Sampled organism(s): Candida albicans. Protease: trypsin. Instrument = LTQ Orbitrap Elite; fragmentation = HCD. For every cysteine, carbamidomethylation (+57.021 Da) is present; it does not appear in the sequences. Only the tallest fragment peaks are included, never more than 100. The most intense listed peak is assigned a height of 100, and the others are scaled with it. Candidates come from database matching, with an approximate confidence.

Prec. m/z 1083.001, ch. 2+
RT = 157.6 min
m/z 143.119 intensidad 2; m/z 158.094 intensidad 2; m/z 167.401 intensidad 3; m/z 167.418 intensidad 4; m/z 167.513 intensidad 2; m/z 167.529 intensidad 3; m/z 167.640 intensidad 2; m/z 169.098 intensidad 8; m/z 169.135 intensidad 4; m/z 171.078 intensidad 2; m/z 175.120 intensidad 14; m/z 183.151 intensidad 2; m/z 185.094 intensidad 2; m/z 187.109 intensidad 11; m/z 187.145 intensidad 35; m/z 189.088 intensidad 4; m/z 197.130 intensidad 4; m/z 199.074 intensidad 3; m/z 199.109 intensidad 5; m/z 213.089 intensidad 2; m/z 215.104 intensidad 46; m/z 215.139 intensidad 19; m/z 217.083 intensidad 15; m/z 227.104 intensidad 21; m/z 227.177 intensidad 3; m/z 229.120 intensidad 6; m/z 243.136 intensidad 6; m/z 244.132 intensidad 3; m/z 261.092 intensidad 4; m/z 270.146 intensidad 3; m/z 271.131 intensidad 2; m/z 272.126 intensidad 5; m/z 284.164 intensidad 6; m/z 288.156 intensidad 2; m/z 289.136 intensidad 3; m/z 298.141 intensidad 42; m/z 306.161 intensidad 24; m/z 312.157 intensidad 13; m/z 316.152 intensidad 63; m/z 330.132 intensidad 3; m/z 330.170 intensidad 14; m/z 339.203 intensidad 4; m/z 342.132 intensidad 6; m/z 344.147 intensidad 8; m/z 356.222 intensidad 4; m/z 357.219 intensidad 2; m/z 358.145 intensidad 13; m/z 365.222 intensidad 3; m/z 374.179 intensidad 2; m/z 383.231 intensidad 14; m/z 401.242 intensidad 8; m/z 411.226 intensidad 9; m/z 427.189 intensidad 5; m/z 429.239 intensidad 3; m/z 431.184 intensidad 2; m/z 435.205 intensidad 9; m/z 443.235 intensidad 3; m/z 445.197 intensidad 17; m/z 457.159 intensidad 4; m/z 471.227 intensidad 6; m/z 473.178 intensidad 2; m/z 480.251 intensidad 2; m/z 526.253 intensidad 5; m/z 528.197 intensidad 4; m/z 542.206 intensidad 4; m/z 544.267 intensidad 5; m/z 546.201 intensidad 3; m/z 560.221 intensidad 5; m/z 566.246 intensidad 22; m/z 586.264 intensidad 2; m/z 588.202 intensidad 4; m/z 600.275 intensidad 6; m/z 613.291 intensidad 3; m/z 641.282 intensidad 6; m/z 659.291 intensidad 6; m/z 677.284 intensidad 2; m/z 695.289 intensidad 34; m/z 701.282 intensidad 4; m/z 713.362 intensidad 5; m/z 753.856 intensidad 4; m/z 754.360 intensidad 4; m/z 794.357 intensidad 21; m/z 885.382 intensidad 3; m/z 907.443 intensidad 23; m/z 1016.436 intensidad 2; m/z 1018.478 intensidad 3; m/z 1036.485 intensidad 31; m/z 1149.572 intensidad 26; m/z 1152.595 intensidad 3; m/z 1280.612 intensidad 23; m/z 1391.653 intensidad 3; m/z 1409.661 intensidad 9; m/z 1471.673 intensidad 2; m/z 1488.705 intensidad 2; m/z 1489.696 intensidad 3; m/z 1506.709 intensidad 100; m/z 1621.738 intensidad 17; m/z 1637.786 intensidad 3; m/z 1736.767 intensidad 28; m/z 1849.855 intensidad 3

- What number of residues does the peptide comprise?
  It has 18 residues.

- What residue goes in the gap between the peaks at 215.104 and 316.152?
  With a residue mass of 101.048, threonine (T) matches the gap of 101.048.

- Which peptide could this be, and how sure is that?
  {"VDTIDDPEMLELVEMEMR": "99%"}

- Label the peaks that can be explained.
  y1 (175.12), y2 (306.16), y3 (435.21), y4 (566.25), y5 (695.29), y6 (794.36), y7 (907.44), y8 (1036.49), y9 (1149.57), y10 (1280.61), y11 (1409.66), y12 (1506.71), y12++ (753.86), y13 (1621.74), y14 (1736.77), y15 (1849.86), b2 (215.10), b3 (316.15), b4 (429.24), b5 (544.27), b6 (659.29), b8 (885.38), b9 (1016.44), y1-NH3 (158.09), y2-NH3 (289.14), y5-H2O (677.28), y8-H2O (1018.48), y11-H2O (1391.65), y12-H2O (1488.71), y12-NH3 (1489.70), b3-H2O (298.14), b4-H2O (411.23), b5-H2O (526.25), b6-H2O (641.28), a2 (187.11), a3 (288.16), a4 (401.24), internal DP-CO (185.09), internal TI-CO (187.15), internal DT-CO (189.09), internal TI-H2O (197.13), internal DT-H2O (199.07), internal PE-CO (199.11), internal DP (213.09), internal TI (215.14), internal DT (217.08), internal PE (227.10), internal ID (229.12), internal LE (243.14), internal EM (261.09), internal DTI-H2O (312.16), internal DTI (330.17), internal DPE (342.13), internal IDD (344.15), internal LEL (356.22), internal PEM (358.15), internal EML (374.18), internal DTID (445.20), internal DDPE (457.16), internal PEML (471.23), internal PEMLE (600.28), internal PEMLEL (713.36), y12++ M+1 (754.36)